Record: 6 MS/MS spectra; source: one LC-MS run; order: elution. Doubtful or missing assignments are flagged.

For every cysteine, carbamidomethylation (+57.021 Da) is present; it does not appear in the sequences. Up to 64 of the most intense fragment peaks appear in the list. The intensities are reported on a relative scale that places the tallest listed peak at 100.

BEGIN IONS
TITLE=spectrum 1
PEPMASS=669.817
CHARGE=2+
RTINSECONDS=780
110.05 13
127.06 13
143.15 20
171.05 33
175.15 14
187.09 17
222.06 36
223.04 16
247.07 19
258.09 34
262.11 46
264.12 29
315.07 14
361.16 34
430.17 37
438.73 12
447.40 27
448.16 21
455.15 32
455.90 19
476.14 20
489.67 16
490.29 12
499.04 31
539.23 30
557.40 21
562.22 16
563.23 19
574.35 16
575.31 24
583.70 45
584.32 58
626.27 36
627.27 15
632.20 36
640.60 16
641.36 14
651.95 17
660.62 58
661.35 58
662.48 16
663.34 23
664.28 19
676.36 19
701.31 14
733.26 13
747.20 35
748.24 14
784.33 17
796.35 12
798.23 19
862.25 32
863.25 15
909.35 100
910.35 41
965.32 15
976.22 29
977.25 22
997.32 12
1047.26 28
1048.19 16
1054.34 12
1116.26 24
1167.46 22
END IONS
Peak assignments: {"y1": 175.15, "a3": 258.09, "a4": 315.07, "b5": 430.17, "y9++": 455.15, "y10++": 499.04, "y5": 539.23, "y12++": 583.70, "y6": 626.27, "y6 isotope": 627.27, "p-H2O++": 660.62, "y8": 796.35, "y9": 909.35, "y9 isotope": 910.35}
Proposed sequence: GDP(ox)GSP(ox)GISPP(ox)GPR [65%] or other [35%]

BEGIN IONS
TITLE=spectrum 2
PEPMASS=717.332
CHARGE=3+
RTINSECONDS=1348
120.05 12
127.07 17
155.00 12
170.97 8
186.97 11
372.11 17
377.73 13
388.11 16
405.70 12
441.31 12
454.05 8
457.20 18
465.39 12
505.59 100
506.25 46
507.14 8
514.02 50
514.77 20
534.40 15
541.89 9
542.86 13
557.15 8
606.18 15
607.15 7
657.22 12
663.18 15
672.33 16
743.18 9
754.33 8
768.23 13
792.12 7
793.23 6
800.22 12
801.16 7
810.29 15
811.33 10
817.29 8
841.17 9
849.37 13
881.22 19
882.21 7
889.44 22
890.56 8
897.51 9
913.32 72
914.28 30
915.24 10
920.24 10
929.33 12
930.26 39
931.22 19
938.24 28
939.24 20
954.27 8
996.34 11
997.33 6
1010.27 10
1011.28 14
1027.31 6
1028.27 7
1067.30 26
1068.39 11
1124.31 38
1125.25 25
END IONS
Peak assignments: {"immonium F": 120.05, "b2": 186.97, "y4": 372.11, "b5": 454.05, "y10++": 457.20, "y11++": 514.02, "b12++": 534.40, "y6": 557.15, "b7-H2O": 606.18, "b7-H2O isotope": 607.15, "y7": 672.33, "y8": 743.18, "y9": 800.22, "y9 isotope": 801.16, "b10": 849.37, "y20++": 897.51, "y10": 913.32, "y10 isotope": 914.28, "b21-H2O++": 929.33, "b21++": 938.24, "b11": 996.34, "b11 isotope": 997.33, "b12": 1067.30, "b12 isotope": 1068.39, "b13": 1124.31, "b13 isotope": 1125.25}
Proposed sequence: GEP(ox)GPP(ox)GPAGFAGP(ox)P(ox)GADGQPGAK [35%] or GEP(ox)GPP(ox)GP(ox)AGFAGPP(ox)GADGQPGAK [30%] or other [35%]

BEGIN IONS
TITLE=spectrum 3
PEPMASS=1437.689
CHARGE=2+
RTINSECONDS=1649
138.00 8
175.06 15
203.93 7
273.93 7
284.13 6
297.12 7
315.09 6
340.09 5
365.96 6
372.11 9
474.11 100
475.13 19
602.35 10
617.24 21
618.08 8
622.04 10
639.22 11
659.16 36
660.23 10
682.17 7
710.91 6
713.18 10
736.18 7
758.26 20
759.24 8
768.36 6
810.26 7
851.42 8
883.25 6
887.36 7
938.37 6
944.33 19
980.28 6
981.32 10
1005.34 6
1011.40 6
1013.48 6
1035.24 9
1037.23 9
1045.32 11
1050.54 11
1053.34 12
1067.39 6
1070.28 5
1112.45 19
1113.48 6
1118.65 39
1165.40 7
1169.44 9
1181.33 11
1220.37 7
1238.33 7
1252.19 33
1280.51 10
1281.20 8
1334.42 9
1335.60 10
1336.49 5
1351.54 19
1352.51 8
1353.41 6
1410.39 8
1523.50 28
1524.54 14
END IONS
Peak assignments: {"y1": 175.06, "b3-H2O": 297.12, "b3": 315.09, "b4": 372.11, "y4": 474.11, "y4 isotope": 475.13, "y5": 602.35, "b7-NH3": 622.04, "b7": 639.22, "y6": 659.16, "y6 isotope": 660.23, "b8": 736.18, "y7": 758.26, "y7 isotope": 759.24, "y8": 887.36, "y9": 944.33, "y21++": 1013.48, "b11-H2O": 1035.24, "b11": 1053.34, "y11": 1112.45, "y11 isotope": 1113.48, "y23++": 1118.65, "y12": 1169.44, "b12": 1181.33, "b13-H2O": 1220.37, "b13": 1238.33, "y26++": 1252.19, "y27++": 1280.51, "b14-NH3": 1334.42, "y14-H2O or y28-H2O++": 1335.60, "b14": 1351.54, "b14 isotope": 1352.51, "y16": 1523.50, "y16 isotope": 1524.54}
Proposed sequence: GEQGPP(ox)GPP(ox)GFQGLP(ox)GPSGPAGEVGKP(ox)GER [70%] or other [30%]

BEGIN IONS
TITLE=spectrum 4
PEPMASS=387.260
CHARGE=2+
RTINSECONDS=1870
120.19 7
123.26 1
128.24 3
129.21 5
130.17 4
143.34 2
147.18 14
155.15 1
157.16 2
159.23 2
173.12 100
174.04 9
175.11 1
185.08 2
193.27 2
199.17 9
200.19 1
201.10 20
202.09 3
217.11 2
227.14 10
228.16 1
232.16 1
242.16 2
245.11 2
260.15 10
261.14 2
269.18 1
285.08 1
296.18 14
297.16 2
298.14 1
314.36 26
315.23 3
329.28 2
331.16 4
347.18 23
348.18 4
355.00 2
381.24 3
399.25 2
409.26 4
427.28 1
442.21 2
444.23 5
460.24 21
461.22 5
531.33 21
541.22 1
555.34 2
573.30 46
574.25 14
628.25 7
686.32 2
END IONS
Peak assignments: {"y1": 147.18, "a2": 173.12, "b2": 201.10, "y2": 260.15, "b3-H2O": 296.18, "y3": 347.18, "a4": 399.25, "b4-H2O": 409.26, "y4-H2O": 442.21, "y4": 460.24, "y4 isotope": 461.22, "y5-H2O": 555.34, "y5": 573.30, "y5 isotope": 574.25}
Proposed sequence: SLLLSIK [99%]
Elemental formula: C36H68N8O10

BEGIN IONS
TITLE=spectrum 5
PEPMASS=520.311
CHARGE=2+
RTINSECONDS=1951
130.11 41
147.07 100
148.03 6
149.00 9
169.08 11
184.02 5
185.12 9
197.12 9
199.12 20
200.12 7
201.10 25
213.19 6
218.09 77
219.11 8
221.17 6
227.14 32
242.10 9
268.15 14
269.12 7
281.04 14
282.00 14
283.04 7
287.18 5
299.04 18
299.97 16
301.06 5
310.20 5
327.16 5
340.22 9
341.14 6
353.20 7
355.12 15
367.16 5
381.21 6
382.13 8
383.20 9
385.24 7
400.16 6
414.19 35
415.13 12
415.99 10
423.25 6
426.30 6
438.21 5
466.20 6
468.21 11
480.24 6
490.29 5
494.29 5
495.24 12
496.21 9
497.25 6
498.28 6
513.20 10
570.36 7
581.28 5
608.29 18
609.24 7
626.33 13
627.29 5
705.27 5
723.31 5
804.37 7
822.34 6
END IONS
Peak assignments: {"y1": 147.07, "a2": 199.12, "y2-NH3": 201.10, "y2": 218.09, "b2": 227.14, "y3-H2O": 299.04, "b3": 340.22, "y4": 414.19, "y4 isotope": 415.13, "b4": 468.21, "y5-NH3": 498.28, "b6-H2O": 608.29, "b6": 626.33, "b6 isotope": 627.29, "b7": 723.31, "b8-H2O": 804.37}
Proposed sequence: ILLQGTPVAQ [99%]
Elemental formula: C47H82N12O14

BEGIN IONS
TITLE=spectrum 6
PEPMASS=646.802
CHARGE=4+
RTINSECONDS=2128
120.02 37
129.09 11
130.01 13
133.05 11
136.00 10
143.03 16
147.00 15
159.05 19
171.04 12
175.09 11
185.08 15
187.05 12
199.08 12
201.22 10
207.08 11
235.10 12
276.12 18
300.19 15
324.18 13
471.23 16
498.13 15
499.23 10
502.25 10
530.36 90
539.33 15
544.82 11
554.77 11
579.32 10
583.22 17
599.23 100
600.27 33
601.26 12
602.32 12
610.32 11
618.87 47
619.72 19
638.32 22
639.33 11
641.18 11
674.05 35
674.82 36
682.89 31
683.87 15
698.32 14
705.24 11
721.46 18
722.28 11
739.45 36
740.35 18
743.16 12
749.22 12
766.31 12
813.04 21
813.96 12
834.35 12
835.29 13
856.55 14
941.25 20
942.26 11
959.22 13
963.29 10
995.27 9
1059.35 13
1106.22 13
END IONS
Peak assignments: {"immonium F": 120.02, "immonium W": 159.05, "y1": 175.09, "y2": 276.12, "y5++": 300.19, "b2": 324.18, "y4": 502.25, "y9++": 554.77, "b5": 583.22, "y5": 599.23, "y5 isotope": 600.27, "y11++": 618.87, "b11++ or y12-H2O++": 674.05, "y12++": 682.89, "y6": 698.32, "y13++": 739.45, "b6": 743.16, "y14++": 813.04, "y7": 835.29, "y15++": 856.55, "b8-H2O": 941.25, "b8-H2O isotope": 942.26, "b8": 959.22, "y8": 995.27, "b9": 1106.22}
Proposed sequence: WHSTACESFLQGAICHVPPETR isolated at M+1 [99%]
Elemental formula: C112H167N33O34S2

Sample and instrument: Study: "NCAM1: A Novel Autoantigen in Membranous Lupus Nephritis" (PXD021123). Sample source (organism): Homo sapiens. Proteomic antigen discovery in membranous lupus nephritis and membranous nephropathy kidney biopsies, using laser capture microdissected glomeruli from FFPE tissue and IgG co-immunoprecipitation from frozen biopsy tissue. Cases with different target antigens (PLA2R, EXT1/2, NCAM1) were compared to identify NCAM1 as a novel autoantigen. Recorded for this sample: material: frozen kidney biopsy tissue; extract: IgG co-immunoprecipitation (protein G beads). Digest: trypsin. Instrument of acquisition: Orbitrap Fusion Lumos. Expect fragment mass errors of up to 0.5 m/z.